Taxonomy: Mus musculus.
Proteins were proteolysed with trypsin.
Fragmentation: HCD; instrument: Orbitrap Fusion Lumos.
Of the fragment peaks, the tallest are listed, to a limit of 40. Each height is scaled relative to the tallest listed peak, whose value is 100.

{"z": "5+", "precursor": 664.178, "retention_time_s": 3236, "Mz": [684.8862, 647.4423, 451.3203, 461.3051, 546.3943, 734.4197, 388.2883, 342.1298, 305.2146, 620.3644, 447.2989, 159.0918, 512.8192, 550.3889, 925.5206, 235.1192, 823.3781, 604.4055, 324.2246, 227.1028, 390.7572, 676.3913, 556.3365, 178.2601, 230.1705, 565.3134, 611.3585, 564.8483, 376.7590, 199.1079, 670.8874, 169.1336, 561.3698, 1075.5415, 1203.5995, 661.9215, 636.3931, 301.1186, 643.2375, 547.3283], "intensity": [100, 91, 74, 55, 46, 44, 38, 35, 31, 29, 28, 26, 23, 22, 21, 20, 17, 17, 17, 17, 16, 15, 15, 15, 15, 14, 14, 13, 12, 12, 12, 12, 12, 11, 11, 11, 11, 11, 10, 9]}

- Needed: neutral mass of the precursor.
  In daltons, 3315.854, from (m/z − 1.00728) × 5.

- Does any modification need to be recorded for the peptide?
  Yes. Modification entry: a TMTpro tag on K2, a TMTpro tag on K16 and a TMTpro tag on K20.

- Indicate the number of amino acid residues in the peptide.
  It contains 20 residues.

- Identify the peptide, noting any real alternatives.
  1. IK[TMTpro]PHLMSQEVPEDWDK[TMTpro]QPVK[TMTpro] (99%)

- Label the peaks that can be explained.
  159.0918 [imm W], 199.1079 [internal PE-CO], 227.1028 [internal PE], 235.1192 [internal PH], 305.2146 [whole tag], 324.2246 [y3++], 342.1298 [internal PED], 390.7572 [b4++], 447.2989 [b5++], 451.3203 [y1], 512.8192 [b6++], 546.3943 [b2], 547.3283 [b7-H2O++], 550.3889 [y2], 556.3365 [b7++], 561.3698 [internal K[TMTpro]Q], 565.3134 [b12+++], 604.4055 [y5++], 611.3585 [b8-H2O++], 620.3644 [b8++], 643.2375 [internal PEDWD], 647.4423 [y3], 661.9215 [y6++], 676.3913 [internal DK[TMTpro]Q], 684.8862 [b9++], 734.4197 [b10++], 925.5206 [y10++], 1075.5415 [internal PEDWDK[TMTpro]]

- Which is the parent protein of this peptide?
  Protein disulfide-isomerase (P4hb, P09103), residues 353 to 372.

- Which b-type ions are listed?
  b2, b4, b5, b6, b7, b8, b9, b10 and b12.